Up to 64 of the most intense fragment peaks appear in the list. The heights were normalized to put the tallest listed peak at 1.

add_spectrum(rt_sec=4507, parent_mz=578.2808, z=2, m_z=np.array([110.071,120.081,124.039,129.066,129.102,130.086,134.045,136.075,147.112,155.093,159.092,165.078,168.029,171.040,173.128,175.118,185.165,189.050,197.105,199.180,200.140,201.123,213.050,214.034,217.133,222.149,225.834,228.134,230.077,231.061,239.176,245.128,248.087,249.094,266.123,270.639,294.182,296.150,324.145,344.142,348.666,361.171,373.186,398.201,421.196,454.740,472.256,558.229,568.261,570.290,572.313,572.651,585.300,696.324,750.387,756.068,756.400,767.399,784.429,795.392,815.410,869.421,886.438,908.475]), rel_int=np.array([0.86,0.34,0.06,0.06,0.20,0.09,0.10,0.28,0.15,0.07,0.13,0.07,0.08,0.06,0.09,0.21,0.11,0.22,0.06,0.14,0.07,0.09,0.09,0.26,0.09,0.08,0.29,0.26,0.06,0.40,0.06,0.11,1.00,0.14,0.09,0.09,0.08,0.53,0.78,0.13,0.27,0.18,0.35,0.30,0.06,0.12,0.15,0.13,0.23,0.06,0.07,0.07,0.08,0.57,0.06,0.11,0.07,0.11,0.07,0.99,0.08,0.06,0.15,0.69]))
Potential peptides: {"HWPFQVIND": "99%"}
Molecular formula: C55H74N14O14
Monoisotopic mass: 1154.5509 Da
Mass error: -3.3 ppm
Explained intensity: 68%
Backbone bonds with an ion: 7 of 8
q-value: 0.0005
Source protein: Heat shock 70 kDa protein 1A (HSPA1A, P0DMV8)
Measured neutral mass: 1154.547 Da
Cleavage: one end was not made by the enzyme
Assigned peaks:
m/z 110.071: immonium H
m/z 120.081: immonium F
m/z 134.045: y1
m/z 159.092: immonium W
m/z 200.140: int. QV-CO
m/z 217.133: int. PF-CO
m/z 228.134: int. QV
m/z 230.077: y2-H2O
m/z 231.061: y2-NH3
m/z 245.128: int. PF
m/z 248.087: y2
m/z 296.150: a2
m/z 324.145: b2
m/z 344.142: y3-NH3
m/z 348.666: b5^2+
m/z 361.171: y3
m/z 373.186: int. PFQ
m/z 398.201: b6^2+
m/z 421.196: b3
m/z 454.740: b7^2+
m/z 472.256: int. PFQV
m/z 568.261: b4
m/z 570.290: y5-H2O
m/z 696.324: b5
m/z 767.399: a6
m/z 795.392: b6
m/z 908.475: b7

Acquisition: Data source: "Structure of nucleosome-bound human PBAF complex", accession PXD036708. Taxon: Homo sapiens. The sample: strain: Expi293F; material: purified recombinant PBAF complex bound to acetylated nucleosome; treatment: DSS cross-linking with ADP-BeF3. Proteolytic enzyme: trypsin. The measurements used Q Exactive as the mass spectrometer and HCD for fragmentation.